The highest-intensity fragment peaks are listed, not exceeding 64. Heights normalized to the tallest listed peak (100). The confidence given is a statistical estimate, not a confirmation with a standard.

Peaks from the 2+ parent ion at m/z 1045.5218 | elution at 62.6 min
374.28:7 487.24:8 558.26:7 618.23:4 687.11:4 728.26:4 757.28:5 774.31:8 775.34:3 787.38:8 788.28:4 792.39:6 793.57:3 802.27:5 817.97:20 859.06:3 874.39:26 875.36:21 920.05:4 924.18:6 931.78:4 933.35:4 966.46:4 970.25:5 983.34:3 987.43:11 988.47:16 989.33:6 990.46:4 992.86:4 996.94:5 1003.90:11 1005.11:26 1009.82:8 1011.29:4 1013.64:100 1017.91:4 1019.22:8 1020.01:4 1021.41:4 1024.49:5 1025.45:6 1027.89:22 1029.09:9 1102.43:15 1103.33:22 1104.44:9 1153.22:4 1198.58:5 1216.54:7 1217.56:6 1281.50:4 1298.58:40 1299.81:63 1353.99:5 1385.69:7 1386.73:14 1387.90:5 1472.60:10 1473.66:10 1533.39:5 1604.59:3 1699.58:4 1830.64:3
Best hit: ILDEM(+15.99)SSPVDLSNDALLNK
Assignment confidence: 0.99
Elemental formula: C88H148N22O34S | Error: +2.0 ppm | Cleavages seen: 10 of 18 | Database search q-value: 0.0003 | Source protein: T-complex protein 1 subunit delta (cct-4, P47208) | Residues: 146-164 | Species: Caenorhabditis elegans | Precursor neutral mass: 2089.029 Da | Stretches of unproven order: I1-M5, P8-V9, N13-D14, L17-K19
Fragment ions: [(374.28, "y3+"), (487.24, "y4+"), (558.26, "y5+"), (618.23, "b5+"), (687.11, "b6-H2O+"), (774.31, "b7-H2O+"), (775.34, "b7-H2O+ 13C"), (787.38, "y7+"), (788.28, "y7+ 13C"), (792.39, "b7+"), (793.57, "b7+ 13C"), (874.39, "y8+"), (987.43, "y9+"), (988.47, "b9+"), (989.33, "b9+ 13C"), (1102.43, "y10+"), (1103.33, "b10+"), (1104.44, "b10+ 13C"), (1198.58, "b11-H2O+"), (1216.54, "b11+"), (1217.56, "b11+ 13C"), (1281.50, "y12-NH3+"), (1298.58, "y12+"), (1385.69, "y13+"), (1472.60, "y14+"), (1473.66, "y14+ 13C")]

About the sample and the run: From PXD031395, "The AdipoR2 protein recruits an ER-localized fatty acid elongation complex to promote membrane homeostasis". The study's record names Caenorhabditis elegans and Homo sapiens. The sample: material: whole worms; extract: anti-HA immunoprecipitate; method: Orbitrap Fusion, CID ion trap. The proteins were cleaved with trypsin. Acquired with CID fragmentation. Fragment masses are of low resolution, good to about 0.5 m/z.